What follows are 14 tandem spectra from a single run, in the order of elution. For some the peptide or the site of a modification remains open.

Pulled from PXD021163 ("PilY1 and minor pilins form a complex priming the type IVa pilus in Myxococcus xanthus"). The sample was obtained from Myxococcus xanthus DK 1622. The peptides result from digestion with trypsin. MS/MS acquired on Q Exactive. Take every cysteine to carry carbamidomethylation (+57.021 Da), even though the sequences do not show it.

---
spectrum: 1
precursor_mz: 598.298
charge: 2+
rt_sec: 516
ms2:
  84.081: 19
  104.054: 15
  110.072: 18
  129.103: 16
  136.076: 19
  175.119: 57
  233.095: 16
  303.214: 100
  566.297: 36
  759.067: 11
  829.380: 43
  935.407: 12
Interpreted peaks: nothing assigned
Candidate: not identified

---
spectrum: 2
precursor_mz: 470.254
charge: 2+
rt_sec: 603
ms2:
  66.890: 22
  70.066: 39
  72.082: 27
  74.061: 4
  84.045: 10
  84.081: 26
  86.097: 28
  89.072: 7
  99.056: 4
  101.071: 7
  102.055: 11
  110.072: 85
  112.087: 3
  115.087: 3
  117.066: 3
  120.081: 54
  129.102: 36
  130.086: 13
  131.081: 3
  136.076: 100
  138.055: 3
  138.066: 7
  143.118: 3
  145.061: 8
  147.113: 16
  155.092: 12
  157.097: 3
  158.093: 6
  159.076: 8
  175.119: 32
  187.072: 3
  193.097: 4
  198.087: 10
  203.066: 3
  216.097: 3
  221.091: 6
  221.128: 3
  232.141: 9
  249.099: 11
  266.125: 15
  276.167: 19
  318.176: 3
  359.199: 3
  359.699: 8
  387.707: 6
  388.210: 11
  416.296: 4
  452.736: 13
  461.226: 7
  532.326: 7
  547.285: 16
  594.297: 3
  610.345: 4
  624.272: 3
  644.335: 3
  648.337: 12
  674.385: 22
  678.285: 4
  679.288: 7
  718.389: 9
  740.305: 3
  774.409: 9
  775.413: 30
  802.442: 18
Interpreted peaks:
175.12,y1 +R
276.17,y2 +T
674.39,y6
802.44,y7 +Q
266.13,b2 +HQ
158.09,y1-NH3
249.10,b2-NH3
72.08,imm(V)
74.06,imm(T)
84.05,imm(E-H2O)
86.10,imm(L/I)
101.07,imm(Q)
102.06,imm(E)
110.07,imm(H)
112.09,imm(R-NH3)
Candidate: HQGVLETR (prob. 0.60)

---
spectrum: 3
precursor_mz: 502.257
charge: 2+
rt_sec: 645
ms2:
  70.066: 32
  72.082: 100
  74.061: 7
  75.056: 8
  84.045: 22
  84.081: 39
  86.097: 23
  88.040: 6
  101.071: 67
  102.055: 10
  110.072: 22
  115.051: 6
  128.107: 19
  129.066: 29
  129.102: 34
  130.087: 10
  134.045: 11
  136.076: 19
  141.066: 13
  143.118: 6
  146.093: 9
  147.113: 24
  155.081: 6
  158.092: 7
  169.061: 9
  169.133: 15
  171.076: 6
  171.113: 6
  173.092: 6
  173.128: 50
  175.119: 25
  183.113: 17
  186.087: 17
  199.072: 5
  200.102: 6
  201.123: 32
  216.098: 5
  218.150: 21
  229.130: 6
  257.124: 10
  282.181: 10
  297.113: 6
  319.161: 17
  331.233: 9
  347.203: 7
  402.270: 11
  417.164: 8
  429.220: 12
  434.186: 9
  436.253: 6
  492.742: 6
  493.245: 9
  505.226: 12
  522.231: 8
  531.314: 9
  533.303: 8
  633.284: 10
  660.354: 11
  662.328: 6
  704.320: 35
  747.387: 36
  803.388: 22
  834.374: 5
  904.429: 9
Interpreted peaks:
147.11,y1 +K
218.15,y2 +A
331.23,y3 +L
402.27,y4 +A
531.31,y5 +E
660.35,y6 +E
747.39,y7 +S
129.07,b2 +AG
257.12,b3 +Q
129.10,y1-H2O
130.09,y1-NH3
201.12,y2-NH3
429.22,y8-H2O++
101.07,a2
229.13,a3
417.16,int(SEEA)
84.05,imm(E-H2O)
84.08,imm(K-NH3)
86.10,imm(L/I)
102.06,imm(E)
Candidate: AGQSEEALAK (prob. 0.99)
Molecular formula: C41H70N12O17; Intensity explained: 40%; Backbone bonds with an ion: 8 of 9; Protein match: nitrite reductase (cytochrome; ammonia-forming) (MXAN_2209, Q1DA92); Species: Myxococcus xanthus; Residues whose order the peaks leave open: A1-G2
Looks chimeric with: VTVAQADGDK (2+), giving y3 319.16, y4 434.19, y5 505.23, y6 633.28, y7 704.32, y8 803.39

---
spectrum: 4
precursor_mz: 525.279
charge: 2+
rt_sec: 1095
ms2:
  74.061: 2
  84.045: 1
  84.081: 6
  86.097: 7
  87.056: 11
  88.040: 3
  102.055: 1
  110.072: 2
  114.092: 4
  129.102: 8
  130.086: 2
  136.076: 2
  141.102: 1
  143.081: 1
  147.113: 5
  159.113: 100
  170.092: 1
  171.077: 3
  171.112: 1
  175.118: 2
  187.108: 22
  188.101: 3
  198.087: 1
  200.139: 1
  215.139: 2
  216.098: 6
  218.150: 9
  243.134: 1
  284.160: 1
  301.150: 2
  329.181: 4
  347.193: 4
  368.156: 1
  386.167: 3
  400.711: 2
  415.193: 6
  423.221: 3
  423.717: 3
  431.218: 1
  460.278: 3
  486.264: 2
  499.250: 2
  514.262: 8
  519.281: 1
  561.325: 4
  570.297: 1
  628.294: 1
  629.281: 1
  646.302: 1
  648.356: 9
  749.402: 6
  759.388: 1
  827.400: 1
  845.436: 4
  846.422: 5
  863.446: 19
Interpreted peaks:
147.11,y1 +K
218.15,y2 +A
347.19,y3 +E
460.28,y4 +L
561.33,y5 +T
648.36,y6 +S
749.40,y7 +T
863.45,y8 +N
187.11,b2 +SV
301.15,b3 +N
129.10,y1-H2O
130.09,y1-NH3
200.14,y2-H2O
329.18,y3-H2O
845.44,y8-H2O
846.42,y8-NH3
423.22,y8-H2O++
423.72,y8-NH3++
159.11,a2
188.10,int(NT-CO)
198.09,int(NT-H2O)
215.14,int(TL)
216.10,int(NT)
243.13,int(LE)
74.06,imm(T)
84.05,imm(E-H2O)
84.08,imm(K-NH3)
86.10,imm(L/I)
87.06,imm(N)
102.06,imm(E)
Candidate: SVNTSTLEAK (prob. 0.90)
Molecular formula: C43H76N12O18; Intensity explained: 81%; Backbone bonds with an ion: 8 of 9; Residues whose order the peaks leave open: S1-V2

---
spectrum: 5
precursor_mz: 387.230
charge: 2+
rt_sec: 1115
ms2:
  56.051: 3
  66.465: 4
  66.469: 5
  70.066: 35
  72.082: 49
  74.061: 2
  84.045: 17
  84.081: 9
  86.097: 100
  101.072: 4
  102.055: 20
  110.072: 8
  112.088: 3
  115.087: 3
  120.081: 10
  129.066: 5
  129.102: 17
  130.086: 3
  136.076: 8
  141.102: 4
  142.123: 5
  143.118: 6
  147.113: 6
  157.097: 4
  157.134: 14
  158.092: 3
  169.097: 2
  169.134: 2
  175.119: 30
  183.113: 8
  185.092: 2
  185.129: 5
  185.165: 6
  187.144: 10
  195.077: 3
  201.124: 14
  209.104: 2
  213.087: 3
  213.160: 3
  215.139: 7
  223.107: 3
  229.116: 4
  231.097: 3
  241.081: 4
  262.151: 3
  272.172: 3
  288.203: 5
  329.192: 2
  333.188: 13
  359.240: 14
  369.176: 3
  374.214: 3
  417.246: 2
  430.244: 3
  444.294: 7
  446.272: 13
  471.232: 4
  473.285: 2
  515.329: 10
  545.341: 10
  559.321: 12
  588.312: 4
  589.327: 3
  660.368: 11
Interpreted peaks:
175.12,y1 +R
444.29,y4 +AVV
559.32,y5 +D
660.37,y6 +T
215.14,b2 +LT
158.09,y1-NH3
187.14,a2
72.08,imm(V)
74.06,imm(T)
86.10,imm(L/I)
112.09,imm(R-NH3)
Candidate: LTDAVVR (prob. 0.45)

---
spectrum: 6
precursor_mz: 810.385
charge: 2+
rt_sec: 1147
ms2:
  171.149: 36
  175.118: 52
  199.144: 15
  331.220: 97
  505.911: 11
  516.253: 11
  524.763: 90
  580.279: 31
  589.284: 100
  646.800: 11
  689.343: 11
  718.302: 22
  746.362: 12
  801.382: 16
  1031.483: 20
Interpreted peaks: nothing assigned
Candidate: unknown

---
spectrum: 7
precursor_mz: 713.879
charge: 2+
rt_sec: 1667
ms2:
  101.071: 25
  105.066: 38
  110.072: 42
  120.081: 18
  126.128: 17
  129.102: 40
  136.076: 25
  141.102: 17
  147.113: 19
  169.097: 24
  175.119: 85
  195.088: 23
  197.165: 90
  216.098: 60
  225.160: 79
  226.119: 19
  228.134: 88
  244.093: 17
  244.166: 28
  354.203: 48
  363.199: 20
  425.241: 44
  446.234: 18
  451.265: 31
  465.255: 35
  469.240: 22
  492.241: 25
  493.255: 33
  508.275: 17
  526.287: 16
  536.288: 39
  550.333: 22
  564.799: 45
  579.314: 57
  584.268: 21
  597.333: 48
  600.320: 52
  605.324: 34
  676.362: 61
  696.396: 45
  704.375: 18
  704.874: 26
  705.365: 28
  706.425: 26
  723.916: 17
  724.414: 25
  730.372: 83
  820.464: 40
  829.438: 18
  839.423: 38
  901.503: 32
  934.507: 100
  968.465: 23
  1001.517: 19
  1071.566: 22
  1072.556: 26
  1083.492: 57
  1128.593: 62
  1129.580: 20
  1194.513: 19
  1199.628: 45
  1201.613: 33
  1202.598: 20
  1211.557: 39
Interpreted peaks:
175.12,y1 +R
451.27,y3 +YI
550.33,y4 +V
706.43,y6 +GV
820.46,y7 +N
934.51,y8 +N
1071.57,y9 +H
536.29,y9++
1128.59,y10 +G
564.80,y10++
1199.63,y11 +A
600.32,y11++
228.13,b3 +GAV
493.26,b6 +AGH
101.07,a2
465.26,a6
704.87,parent-H2O++
705.37,parent-NH3++
110.07,imm(H)
136.08,imm(Y)
Candidate: GAVAGHNNGVVYIR (prob. 0.90)
Molecular formula: C62H99N21O18; Intensity explained: 38%; Backbone bonds with an ion: 9 of 13; Residues whose order the peaks leave open: G1-V3, G9-V10, Y12-I13
Looks chimeric with: SQQDEYALESTR (2+), giving b2 216.10, y3 363.20, y4 492.24, y5 605.32, y6 676.36, y7 839.42, y8 968.47, y9 1083.49, y10 1211.56

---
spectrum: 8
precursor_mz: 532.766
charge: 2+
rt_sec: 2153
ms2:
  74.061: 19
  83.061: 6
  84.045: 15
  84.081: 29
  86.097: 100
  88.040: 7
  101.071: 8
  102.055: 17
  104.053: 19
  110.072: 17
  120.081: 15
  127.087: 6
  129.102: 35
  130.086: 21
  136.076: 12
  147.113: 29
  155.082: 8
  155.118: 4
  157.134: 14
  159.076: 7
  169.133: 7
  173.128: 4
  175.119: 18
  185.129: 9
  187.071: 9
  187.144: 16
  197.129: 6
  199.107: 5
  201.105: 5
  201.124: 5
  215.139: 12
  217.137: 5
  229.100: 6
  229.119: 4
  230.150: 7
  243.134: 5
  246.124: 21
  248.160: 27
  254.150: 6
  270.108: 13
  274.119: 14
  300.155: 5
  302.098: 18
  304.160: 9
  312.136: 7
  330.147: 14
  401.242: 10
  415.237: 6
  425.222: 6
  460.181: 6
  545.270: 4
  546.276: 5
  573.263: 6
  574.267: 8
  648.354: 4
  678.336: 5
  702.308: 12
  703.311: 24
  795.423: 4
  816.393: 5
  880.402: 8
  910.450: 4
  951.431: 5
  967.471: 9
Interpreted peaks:
147.11,y1 +K
248.16,y2 +T
648.35,y6
795.42,y7 +F
910.45,y8 +D
967.47,y9 +G
155.08,b2 +PG
270.11,b3 +D
129.10,y1-H2O
130.09,y1-NH3
230.15,y2-H2O
127.09,a2
74.06,imm(T)
84.05,imm(E-H2O)
84.08,imm(K-NH3)
86.10,imm(L/I)
88.04,imm(D)
102.06,imm(E)
120.08,imm(F)
Candidate: PGDFGLTETK (prob. 0.90)
Molecular formula: C47H73N11O17; Intensity explained: 48%; Backbone bonds with an ion: 6 of 9; Residues whose order the peaks leave open: G5-E8

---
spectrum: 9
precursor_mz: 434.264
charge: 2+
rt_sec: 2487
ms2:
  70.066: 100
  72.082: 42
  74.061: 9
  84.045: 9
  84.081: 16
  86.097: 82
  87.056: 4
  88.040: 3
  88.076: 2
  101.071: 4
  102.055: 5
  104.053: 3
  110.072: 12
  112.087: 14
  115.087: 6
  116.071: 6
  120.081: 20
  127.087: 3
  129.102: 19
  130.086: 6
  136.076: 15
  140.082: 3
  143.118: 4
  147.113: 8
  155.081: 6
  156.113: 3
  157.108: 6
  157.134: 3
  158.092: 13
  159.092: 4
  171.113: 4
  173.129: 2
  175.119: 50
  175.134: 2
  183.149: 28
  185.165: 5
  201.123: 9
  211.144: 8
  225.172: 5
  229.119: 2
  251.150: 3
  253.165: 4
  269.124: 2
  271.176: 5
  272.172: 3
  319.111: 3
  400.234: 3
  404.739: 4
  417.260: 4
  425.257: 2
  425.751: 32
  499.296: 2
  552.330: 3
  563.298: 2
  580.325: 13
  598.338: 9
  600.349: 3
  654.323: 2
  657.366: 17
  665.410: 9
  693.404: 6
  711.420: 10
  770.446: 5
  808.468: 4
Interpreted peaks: nothing assigned
Candidate: no peptide assigned

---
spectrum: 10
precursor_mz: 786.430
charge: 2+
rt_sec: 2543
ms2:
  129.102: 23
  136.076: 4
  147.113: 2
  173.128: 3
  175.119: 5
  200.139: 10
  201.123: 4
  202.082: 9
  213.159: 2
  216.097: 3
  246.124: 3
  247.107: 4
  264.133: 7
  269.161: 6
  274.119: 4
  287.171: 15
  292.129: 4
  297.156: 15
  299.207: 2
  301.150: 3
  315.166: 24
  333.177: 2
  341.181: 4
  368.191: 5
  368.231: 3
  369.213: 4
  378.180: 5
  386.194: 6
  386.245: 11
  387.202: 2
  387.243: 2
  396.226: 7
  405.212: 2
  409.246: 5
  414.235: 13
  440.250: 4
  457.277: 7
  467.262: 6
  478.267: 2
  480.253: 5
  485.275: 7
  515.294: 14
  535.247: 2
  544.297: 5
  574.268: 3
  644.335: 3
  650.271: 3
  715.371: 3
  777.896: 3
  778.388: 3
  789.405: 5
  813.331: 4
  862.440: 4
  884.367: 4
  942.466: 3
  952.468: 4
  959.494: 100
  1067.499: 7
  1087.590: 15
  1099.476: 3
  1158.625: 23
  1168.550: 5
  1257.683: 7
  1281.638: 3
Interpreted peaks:
175.12,y1 +R
515.29,y5
644.34,y6 +E
715.37,y7 +A
862.44,y8 +F
959.49,y9 +P
480.25,y9++
1087.59,y10 +K
544.30,y10++
1158.63,y11 +A
1257.68,y12 +V
202.08,b3 +GGS
315.17,b4 +L
414.24,b5 +V
485.28,b6 +A
942.47,y9-NH3
297.16,b4-H2O
396.23,b5-H2O
467.26,b6-H2O
287.17,a4
457.28,a6
173.13,int(SL-CO)
200.14,int(AK)
201.12,int(SL)
213.16,int(LV)
299.21,int(VAK)
341.18,int(GPVS)
Candidate: GGSLVAKPFAEGPVSR (prob. 0.90)
Molecular formula: C70H114N20O21; Intensity explained: 65%; Backbone bonds with an ion: 10 of 15; Residues whose order the peaks leave open: G1-S3, G12-S15

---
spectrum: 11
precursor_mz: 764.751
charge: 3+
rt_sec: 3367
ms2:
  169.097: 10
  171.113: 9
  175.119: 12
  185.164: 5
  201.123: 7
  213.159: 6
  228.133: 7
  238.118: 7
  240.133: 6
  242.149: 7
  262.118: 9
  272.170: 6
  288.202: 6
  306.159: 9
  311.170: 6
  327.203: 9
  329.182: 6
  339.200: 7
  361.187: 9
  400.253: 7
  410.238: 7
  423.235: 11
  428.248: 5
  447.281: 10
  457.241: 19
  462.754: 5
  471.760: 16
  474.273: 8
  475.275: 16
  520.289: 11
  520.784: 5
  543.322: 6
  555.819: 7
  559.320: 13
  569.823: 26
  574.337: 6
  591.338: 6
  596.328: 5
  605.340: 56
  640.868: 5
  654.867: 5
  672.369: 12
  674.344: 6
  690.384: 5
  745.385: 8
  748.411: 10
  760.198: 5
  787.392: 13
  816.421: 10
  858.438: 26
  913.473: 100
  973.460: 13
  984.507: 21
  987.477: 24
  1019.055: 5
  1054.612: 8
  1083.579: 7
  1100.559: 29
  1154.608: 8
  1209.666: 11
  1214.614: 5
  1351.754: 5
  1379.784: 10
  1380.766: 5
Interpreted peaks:
175.12,y1 +R
288.20,y2 +L
559.32,y5 +AAE
674.34,y6 +D
745.39,y7 +A
816.42,y8 +A
913.47,y9 +P
457.24,y9++
984.51,y10 +A
1083.58,y11 +V
1154.61,y12 +A
1019.06,y21++
748.41,b8
423.24,b9++ +P
471.76,b10++ +P
520.29,b11++ +P
569.82,b12++ +V
1209.67,b13 +A
605.34,b13++
654.87,b14++ +V
1379.78,b15 +A
690.38,b15++
238.12,b3-H2O
462.75,b10-H2O++
596.33,b13-H2O++
228.13,a3
169.10,int(AP)
171.11,int(VA)
240.13,int(APA)
242.15,int(AVA)
311.17,int(APAA)
339.20,int(AVAP)
Candidate: PSAPARPAPPPVAVAPAADAAELR (prob. 0.90)
Molecular formula: C102H166N30O30; Intensity explained: 60%; Backbone bonds with an ion: 15 of 23; Residues whose order the peaks leave open: P1-A3, P4-A8, A20-E22

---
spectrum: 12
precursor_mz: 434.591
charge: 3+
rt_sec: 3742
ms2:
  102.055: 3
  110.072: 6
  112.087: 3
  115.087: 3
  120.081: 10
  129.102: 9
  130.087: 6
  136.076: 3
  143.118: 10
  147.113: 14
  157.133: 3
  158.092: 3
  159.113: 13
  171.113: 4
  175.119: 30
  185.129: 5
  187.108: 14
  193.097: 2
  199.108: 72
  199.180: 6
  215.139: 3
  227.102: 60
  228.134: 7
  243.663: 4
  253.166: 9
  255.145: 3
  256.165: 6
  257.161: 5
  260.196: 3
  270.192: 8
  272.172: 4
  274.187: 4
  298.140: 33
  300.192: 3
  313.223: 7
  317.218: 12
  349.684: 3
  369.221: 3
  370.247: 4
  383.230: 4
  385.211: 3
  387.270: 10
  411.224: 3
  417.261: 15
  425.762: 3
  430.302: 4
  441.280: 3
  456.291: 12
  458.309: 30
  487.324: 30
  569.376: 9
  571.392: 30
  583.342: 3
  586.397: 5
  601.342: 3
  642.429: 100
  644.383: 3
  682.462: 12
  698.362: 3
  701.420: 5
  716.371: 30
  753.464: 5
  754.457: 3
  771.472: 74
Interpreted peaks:
147.11,y1 +K
260.20,y2 +I
317.22,y3 +G
159.11,y3++
430.30,y4 +L
487.32,y5 +G
586.40,y6 +V
701.42,y7 +D
270.19,b2 +IR
417.26,b3 +F
601.34,b5 +PS
716.37,b6 +D
129.10,y1-H2O
130.09,y1-NH3
300.19,y3-NH3
253.17,b2-NH3
698.36,b6-H2O
349.68,b6-H2O++
228.13,int(GLG)
385.21,int(DVGL)
112.09,imm(R-NH3)
120.08,imm(F)
Candidate: IRFPSDVGLGIK (prob. 0.90)
Molecular formula: C60H100N16O16; Intensity explained: 25%; Backbone bonds with an ion: 9 of 11; Residues whose order the peaks leave open: I1-R2, P4-S5

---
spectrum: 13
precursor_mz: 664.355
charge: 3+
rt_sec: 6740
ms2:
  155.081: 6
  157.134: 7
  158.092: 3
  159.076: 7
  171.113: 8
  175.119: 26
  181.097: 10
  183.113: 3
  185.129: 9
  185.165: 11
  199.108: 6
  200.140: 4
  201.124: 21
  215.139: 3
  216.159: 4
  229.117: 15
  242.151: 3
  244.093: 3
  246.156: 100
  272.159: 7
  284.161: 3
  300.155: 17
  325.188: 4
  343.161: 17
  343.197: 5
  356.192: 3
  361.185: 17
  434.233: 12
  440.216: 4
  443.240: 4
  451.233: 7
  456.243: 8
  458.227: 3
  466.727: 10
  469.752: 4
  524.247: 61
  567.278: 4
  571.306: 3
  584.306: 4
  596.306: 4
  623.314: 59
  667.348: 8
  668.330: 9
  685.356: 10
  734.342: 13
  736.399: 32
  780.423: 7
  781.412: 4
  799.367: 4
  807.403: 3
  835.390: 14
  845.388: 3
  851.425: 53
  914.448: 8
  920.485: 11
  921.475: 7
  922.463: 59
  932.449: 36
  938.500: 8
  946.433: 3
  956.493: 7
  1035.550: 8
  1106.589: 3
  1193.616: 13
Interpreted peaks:
175.12,y1 +R
246.16,y2 +A
361.19,y3 +D
181.10,y3++
524.25,y4 +Y
623.31,y5 +V
736.40,y6 +L
851.43,y7 +D
922.46,y8 +A
1035.55,y9 +I
1106.59,y10 +A
1193.62,y11 +S
229.12,b2 +VE
343.16,b3 +N
456.24,b4 +L
584.31,b5 +Q
685.36,b6 +T
956.49,b9 +ISA
158.09,y1-NH3
567.28,b5-NH3
667.35,b6-H2O
668.33,b6-NH3
780.42,b7-H2O
781.41,b7-NH3
938.50,b9-H2O
201.12,a2
157.13,int(AI-CO)
159.08,int(SA)
185.13,int(AI)
215.14,int(TI)
242.15,int(LQ)
244.09,int(EN)
272.16,int(ISA)
300.16,int(IAD)
325.19,int(LQT-H2O)
343.20,int(LQT)
356.19,int(NLQ)
Candidate: VENLQTISAIADLVYDAR (prob. 0.90)
Molecular formula: C87H143N23O30; Intensity explained: 76%; Backbone bonds with an ion: 16 of 17; Residues whose order the peaks leave open: V1-E2

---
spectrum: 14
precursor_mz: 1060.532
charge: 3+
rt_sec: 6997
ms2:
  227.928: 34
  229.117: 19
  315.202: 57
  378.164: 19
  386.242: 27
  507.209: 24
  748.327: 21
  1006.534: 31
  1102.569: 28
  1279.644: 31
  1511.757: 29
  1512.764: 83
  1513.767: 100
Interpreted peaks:
315.20,y3 +PAK
386.24,y4 +A
1006.53,y10
1279.64,y12 +CI
1102.57,y11-NH3
Candidate: AAQGTSVSVIADDFTGPVALCISYGDVVAPAK (prob. 0.25); TQMPIHSLERVGYSYASALLGFEWQAPK (prob. 0.25)